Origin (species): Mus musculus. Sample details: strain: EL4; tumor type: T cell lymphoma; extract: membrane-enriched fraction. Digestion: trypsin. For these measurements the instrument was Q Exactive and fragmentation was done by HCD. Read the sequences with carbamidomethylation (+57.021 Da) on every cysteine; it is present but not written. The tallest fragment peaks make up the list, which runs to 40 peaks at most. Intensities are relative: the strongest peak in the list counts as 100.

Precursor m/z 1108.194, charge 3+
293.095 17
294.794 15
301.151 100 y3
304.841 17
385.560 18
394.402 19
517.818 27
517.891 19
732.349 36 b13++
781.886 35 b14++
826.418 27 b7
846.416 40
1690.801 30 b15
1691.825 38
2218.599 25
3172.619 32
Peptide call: DLFLEHAHSLADNVQPISTETTATNSDNPGQ, about even
Precursor neutral mass: 3321.560 Da